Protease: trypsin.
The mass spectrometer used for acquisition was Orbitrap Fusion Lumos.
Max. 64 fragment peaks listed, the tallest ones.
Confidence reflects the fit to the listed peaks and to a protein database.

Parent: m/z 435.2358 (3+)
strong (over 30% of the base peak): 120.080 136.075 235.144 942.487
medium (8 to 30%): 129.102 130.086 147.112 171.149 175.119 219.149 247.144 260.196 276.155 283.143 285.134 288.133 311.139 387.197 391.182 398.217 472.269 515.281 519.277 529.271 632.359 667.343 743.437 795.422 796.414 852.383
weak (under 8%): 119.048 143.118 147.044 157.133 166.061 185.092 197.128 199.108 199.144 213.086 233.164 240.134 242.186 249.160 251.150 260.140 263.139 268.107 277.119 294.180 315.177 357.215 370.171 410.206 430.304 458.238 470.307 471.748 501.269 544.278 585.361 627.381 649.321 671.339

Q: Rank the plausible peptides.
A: YVVFYIKDEK
Est. probability: 99%
Other candidates: -

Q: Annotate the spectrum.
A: 120.080 [imm F], 129.102 [y1-H2O], 130.086 [y1-NH3], 136.075 [imm Y], 147.112 [y1], 171.149 [internal VV-CO], 199.144 [internal VV], 219.149 [internal VF-CO], 235.144 [a2], 242.186 [internal IK], 247.144 [internal VF], 260.140 [y4++], 263.139 [b2], 276.155 [y2], 283.143 [internal FY-CO], 311.139 [internal FY], 357.215 [internal IKD], 391.182 [y3], 398.217 [y6++], 410.206 [internal VFY], 471.748 [y7++], 501.269 [y4-H2O], 519.277 [y4], 632.359 [y5], 795.422 [y6], 942.487 [y7]

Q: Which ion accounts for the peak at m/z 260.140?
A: The peak at m/z 260.140 comes from y4++, that is, the last 4 residues (KDEK), charge 2+.

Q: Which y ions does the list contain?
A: y1, y2, y3, y4, y5, y6 and y7.